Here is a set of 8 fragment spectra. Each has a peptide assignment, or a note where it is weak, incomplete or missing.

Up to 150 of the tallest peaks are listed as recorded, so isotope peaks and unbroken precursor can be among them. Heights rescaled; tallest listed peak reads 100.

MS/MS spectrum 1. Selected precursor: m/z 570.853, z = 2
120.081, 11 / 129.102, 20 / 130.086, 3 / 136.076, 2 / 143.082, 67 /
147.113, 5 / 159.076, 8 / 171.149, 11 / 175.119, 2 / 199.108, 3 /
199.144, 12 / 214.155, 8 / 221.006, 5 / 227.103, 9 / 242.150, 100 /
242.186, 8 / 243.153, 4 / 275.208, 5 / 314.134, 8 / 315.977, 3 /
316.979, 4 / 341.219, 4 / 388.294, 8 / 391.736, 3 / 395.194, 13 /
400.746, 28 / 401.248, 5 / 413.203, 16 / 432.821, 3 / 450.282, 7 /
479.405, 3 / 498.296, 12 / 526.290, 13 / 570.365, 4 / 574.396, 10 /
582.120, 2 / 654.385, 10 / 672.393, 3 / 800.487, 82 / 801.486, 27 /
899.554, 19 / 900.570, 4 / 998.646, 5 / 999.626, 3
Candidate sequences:
  [+43.0058]-VVVPESVLKK (highly likely)
Peak labels: 129.102 [y1-H2O] | 130.086 [y1-NH3] | 143.082 [b1] | 147.113 [y1] | 171.149 [internal VV-CO] | 199.108 [internal PE-CO] | 199.144 [internal VV] | 214.155 [a2] | 227.103 [internal PE] | 242.150 [b2] | 242.186 [internal LK] | 243.153 [b2 isotope] | 275.208 [y2] | 314.134 [internal PES] | 341.219 [b3] | 388.294 [y3] | 400.746 [y7++] | 401.248 [y7++ isotope] | 413.203 [internal VPES] | 450.282 [y8++] | 526.290 [internal PESVL] | 574.396 [y5] | 654.385 [internal PESVLK] | 800.487 [y7] | 801.486 [y7 isotope] | 899.554 [y8]

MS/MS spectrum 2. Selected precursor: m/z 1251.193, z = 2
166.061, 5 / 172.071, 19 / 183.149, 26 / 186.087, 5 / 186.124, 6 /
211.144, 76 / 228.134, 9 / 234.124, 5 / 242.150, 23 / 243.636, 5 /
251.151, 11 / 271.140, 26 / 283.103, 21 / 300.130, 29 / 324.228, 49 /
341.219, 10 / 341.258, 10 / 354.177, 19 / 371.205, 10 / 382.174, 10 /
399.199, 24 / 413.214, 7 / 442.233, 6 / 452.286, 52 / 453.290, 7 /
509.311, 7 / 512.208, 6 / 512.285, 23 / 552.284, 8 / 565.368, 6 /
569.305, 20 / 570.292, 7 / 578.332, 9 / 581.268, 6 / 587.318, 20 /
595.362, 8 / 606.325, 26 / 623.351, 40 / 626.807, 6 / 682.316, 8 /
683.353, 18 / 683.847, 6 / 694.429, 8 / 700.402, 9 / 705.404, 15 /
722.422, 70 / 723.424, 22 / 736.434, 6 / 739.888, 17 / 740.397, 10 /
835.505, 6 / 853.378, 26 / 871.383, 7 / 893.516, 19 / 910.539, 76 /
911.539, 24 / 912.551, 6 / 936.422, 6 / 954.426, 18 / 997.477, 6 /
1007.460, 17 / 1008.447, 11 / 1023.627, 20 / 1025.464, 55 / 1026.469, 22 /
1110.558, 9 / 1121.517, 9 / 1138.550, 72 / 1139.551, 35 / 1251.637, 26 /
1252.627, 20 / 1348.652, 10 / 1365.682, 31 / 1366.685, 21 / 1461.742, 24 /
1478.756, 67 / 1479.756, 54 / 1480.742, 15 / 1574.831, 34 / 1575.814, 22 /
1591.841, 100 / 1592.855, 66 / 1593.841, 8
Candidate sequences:
  IHSENTGNTAILNLLPLLQGNVGL (almost certain)
Cleavage: one end was not made by the enzyme
Peak labels: 172.071 [internal GN] | 183.149 [internal LP-CO] | 186.087 [internal QG] | 211.144 [internal LP] | 228.134 [internal LN] | 242.150 [internal LQ] | 251.151 [b2] | 271.140 [internal GNV] | 300.130 [internal QGN] | 324.228 [internal LLP] | 341.219 [internal ILN] | 399.199 [internal QGNV] | 413.214 [internal LQGN] | 442.233 [y5-NH3] | 452.286 [internal PLLQ] | 453.290 [internal PLLQ isotope] | 509.311 [internal PLLQG] | 570.292 [y6-NH3] | 581.268 [b5] | 587.318 [y6] | 623.351 [internal PLLQGN] | 682.316 [b6] | 683.353 [b13++] | 700.402 [y7] | 739.888 [b14++] | 853.378 [b8] | 893.516 [y9-NH3] | 910.539 [y9] | 911.539 [y9 isotope] | 936.422 [b9-H2O] | 954.426 [b9] | 997.477 [a10] | 1007.460 [b10-H2O] | 1008.447 [b10-NH3] | 1023.627 [y10] | 1025.464 [b10] | 1026.469 [b10 isotope] | 1110.558 [a11] | 1121.517 [b11-NH3] | 1138.550 [b11] | 1139.551 [b11 isotope] | 1348.652 [b13-NH3] | 1365.682 [b13] | 1366.685 [b13 isotope] | 1461.742 [b14-NH3] | 1478.756 [b14] | 1479.756 [b14 isotope] | 1574.831 [b15-NH3] | 1591.841 [b15] | 1592.855 [b15 isotope]

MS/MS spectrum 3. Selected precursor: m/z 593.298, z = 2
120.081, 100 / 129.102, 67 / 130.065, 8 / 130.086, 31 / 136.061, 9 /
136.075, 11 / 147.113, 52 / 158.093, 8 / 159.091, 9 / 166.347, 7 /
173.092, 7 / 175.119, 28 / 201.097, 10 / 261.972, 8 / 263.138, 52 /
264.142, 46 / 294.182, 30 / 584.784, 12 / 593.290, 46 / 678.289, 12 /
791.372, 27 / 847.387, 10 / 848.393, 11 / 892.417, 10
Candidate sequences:
  [+43.0058]-FRDESLTFK (more likely than not)
Peak labels: 120.081 [immonium F] | 129.102 [y1-H2O] | 130.086 [y1-NH3] | 147.113 [y1] | 294.182 [y2] | 584.784 [precursor-NH3++] | 678.289 [b5] | 791.372 [b6] | 892.417 [b7]

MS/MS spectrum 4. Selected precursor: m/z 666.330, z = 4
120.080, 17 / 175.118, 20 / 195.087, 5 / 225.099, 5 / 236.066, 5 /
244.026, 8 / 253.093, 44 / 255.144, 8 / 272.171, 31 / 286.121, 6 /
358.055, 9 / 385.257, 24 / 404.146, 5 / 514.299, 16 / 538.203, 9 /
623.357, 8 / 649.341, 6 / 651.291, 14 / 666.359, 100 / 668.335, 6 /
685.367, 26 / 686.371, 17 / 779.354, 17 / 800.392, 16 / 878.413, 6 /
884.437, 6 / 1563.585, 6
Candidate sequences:
  DHPGMIQVFLGHSGGLDTDGNELPR (highly likely)
Peak labels: 120.080 [immonium F] | 175.118 [y1] | 195.087 [internal GH] | 225.099 [a2] | 253.093 [b2] | 255.144 [y2-NH3] | 272.171 [y2] | 286.121 [internal PGM] | 385.257 [y3] | 514.299 [y4] | 538.203 [b5] | 651.291 [b6] | 668.335 [y6-NH3] | 685.367 [y6] | 686.371 [y6 isotope] | 779.354 [b7] | 800.392 [y7] | 878.413 [b8]

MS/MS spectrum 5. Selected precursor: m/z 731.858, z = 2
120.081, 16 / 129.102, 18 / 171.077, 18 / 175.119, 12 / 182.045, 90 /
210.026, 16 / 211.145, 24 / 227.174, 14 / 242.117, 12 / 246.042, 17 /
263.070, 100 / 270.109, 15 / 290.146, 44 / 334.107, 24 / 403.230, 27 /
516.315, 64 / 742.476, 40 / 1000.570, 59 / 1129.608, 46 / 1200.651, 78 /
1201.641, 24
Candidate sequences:
  DM[+15.9949]AEEELIILRD (almost certain)
Cleavage: one end was not made by the enzyme
Peak labels: 227.174 [internal LI] | 263.070 [b2] | 270.109 [b3-CH4SO] | 290.146 [y2] | 334.107 [b3] | 403.230 [y3] | 516.315 [y4] | 742.476 [y6] | 1000.570 [y8] | 1129.608 [y9] | 1200.651 [y10]

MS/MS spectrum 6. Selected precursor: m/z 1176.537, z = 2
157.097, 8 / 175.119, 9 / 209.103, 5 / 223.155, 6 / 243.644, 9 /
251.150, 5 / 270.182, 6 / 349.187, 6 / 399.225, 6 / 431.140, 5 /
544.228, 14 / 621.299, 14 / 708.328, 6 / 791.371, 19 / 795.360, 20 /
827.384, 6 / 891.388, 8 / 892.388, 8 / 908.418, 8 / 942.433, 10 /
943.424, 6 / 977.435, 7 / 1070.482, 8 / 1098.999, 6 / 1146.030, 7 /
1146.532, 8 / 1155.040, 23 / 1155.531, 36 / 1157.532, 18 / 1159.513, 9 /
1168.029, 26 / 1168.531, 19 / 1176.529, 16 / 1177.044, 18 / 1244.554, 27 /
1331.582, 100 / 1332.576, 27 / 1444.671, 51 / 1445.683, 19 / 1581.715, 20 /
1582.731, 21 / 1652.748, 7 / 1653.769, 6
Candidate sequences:
  [+43.0058]-LLEGEDAHLSSSQFSSGSQSSR (highly likely)
From protein: Keratin, type I cytoskeletal 14 (KRT14, P02533)
Peak labels: 157.097 [b1] | 175.119 [y1] | 209.103 [internal AH] | 223.155 [internal HL-CO] | 251.150 [internal HL] | 270.182 [b2] | 349.187 [y3] | 399.225 [b3] | 431.140 [internal EGED] | 621.299 [y6] | 708.328 [y7] | 791.371 [y15++] | 795.360 [y8] | 908.418 [b8] | 942.433 [y9] | 977.435 [y19++] | 1070.482 [y10] | 1157.532 [y11] | 1168.029 [precursor-NH3++] | 1168.531 [precursor-NH3++ isotope] | 1244.554 [y12] | 1331.582 [y13] | 1332.576 [y13 isotope] | 1444.671 [y14] | 1445.683 [y14 isotope] | 1581.715 [y15] | 1582.731 [y15 isotope] | 1652.748 [y16]

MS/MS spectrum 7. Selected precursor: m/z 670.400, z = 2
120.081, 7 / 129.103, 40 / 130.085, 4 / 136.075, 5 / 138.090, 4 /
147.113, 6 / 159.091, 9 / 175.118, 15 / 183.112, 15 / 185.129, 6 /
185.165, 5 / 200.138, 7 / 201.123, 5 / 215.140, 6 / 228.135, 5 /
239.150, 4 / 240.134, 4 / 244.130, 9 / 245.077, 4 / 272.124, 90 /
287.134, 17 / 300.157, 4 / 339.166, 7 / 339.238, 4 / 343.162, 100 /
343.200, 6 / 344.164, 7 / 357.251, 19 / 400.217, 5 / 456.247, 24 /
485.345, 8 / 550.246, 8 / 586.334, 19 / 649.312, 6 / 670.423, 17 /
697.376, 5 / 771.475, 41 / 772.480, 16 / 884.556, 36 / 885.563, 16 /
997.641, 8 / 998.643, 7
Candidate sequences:
  [+43.0058]-DIALITGQKPIK (more likely than not)
Peak labels: 129.103 [y1-H2O] | 130.085 [y1-NH3] | 147.113 [y1] | 185.129 [internal IA] | 215.140 [internal IT] | 244.130 [a2] | 272.124 [b2] | 287.134 [internal TGQ] | 339.238 [y3-H2O] | 343.162 [b3] | 344.164 [b3 isotope] | 357.251 [y3] | 400.217 [internal ITGQ] | 456.247 [b4] | 485.345 [y4] | 771.475 [y7] | 772.480 [y7 isotope] | 884.556 [y8] | 885.563 [y8 isotope] | 997.641 [y9] | 998.643 [y9 isotope]

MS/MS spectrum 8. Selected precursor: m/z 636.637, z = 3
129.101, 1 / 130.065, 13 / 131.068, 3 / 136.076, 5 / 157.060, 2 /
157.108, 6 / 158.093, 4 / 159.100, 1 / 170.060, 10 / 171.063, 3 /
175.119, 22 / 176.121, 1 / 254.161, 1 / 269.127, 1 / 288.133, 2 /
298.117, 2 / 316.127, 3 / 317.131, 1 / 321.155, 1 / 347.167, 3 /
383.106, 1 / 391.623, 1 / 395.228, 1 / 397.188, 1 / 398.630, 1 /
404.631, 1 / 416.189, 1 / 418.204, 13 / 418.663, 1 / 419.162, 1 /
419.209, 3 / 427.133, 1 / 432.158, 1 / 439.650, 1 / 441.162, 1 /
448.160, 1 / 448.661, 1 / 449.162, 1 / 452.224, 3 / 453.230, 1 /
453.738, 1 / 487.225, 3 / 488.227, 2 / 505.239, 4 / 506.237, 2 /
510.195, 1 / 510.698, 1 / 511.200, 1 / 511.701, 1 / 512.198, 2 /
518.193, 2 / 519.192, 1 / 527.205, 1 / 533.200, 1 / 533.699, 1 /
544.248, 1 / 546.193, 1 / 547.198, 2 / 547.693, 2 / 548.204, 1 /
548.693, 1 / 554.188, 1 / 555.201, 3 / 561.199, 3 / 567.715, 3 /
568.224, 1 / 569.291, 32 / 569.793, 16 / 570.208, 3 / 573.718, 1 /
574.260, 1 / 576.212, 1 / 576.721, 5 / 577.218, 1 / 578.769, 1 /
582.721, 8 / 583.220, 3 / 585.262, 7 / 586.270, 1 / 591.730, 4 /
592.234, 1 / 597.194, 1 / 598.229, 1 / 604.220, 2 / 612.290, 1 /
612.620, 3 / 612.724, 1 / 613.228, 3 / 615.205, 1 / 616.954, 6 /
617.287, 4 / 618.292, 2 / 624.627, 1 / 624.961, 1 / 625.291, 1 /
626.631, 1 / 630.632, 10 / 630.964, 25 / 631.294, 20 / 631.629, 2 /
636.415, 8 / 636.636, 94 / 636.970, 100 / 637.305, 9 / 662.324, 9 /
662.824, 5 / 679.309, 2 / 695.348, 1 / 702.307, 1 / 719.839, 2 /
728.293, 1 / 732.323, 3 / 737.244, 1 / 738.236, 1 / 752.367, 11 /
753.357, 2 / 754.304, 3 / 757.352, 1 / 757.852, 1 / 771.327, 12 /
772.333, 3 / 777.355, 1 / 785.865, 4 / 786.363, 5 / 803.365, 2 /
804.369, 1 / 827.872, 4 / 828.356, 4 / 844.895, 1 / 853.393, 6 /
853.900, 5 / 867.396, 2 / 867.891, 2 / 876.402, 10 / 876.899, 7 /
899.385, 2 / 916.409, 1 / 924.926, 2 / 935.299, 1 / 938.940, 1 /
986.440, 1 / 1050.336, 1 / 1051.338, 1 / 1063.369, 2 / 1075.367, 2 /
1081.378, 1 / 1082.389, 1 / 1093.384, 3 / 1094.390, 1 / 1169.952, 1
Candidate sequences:
  RPSEDADGASR[+14.0157]GGSVGGYR (highly likely)
From protein: RGG repeats nuclear RNA binding protein C (RGGC, Q9LVT8)
Peak labels: 136.076 [immonium Y] | 157.108 [y1-H2O] | 158.093 [y1-NH3] | 175.119 [y1] | 176.121 [y1 isotope] | 254.161 [b2] | 321.155 [y2-NH3] | 452.224 [y4] | 453.230 [y4 isotope] | 569.291 [y12++] | 569.793 [y12++ isotope] | 578.769 [b11++] | 585.262 [b5] | 586.270 [b5 isotope] | 630.632 [precursor-H2O+++] | 630.964 [precursor-NH3+++] | 631.294 [precursor-NH3+++ isotope] | 631.629 [precursor-NH3+++ 2nd isotope] | 636.636 [precursor+++] | 636.970 [precursor+++ isotope] | 637.305 [precursor+++ 2nd isotope] | 662.324 [y14++] | 662.824 [y14++ isotope] | 679.309 [b14++] | 695.348 [y7] | 719.839 [y15++] | 752.367 [y8] | 754.304 [b7-NH3] | 757.352 [b16++] | 757.852 [b16++ isotope] | 771.327 [b7] | 772.333 [b7 isotope] | 777.355 [b17-NH3++] | 785.865 [b17++] | 786.363 [b17++ isotope] | 827.872 [y17++] | 828.356 [b8] | 867.396 [b18++] | 867.891 [b18++ isotope] | 876.402 [y18++] | 876.899 [y18++ isotope] | 899.385 [b9]

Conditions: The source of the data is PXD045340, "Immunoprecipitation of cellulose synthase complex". The sample was taken from Arabidopsis thaliana. The sample: material: seedlings; genotype: expressing LTi6b-GFP; treatment: control bait LTi6b-GFP; time: 10 days old; extract: GFP-Trap immunoprecipitation, on-bead trypsin digest. Digested with trypsin. Acquisition details: instrument Q Exactive, fragmentation HCD.